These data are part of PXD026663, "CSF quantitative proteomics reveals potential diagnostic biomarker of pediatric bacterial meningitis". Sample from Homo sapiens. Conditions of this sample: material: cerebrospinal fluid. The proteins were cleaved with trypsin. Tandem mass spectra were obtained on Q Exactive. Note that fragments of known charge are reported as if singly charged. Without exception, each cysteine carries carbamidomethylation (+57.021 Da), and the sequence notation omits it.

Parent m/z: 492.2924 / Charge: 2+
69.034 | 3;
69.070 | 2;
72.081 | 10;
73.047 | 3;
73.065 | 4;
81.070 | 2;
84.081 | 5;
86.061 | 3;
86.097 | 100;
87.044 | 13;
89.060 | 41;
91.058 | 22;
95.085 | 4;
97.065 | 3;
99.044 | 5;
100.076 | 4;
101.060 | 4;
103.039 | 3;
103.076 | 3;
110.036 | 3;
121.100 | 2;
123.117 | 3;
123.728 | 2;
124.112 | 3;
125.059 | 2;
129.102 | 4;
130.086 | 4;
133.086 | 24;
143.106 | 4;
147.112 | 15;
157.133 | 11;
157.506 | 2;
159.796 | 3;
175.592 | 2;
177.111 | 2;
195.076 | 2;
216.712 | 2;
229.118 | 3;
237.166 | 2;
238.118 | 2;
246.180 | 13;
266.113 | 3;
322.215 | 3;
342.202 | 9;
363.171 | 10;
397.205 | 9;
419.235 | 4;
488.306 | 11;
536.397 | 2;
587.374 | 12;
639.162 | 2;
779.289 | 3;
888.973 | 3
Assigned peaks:
- y(1), 147.11
- y(4), 488.31
- y(5), 587.37
- b(2), 229.12
- b(4), 397.21
- y(1)-H2O, 129.10
- y(1)-NH3, 130.09
- int. LDL, 342.20
- Imm-V, 72.08
- Imm-K-NH3, 84.08
- Imm-L/I, 86.10
Peptide: DIAPVLDLK
Confidence: 0.95
Other candidates: nothing close
Modifications: none
Elemental formula: C45H78N10O14
Precursor error: +0.4 ppm
Backbone bonds with an ion: 4 of 8
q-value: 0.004
From protein: LINE-1 type transposase domain-containing protein 1 (L1TD1, Q5T7N2)
Protein's organism: Homo sapiens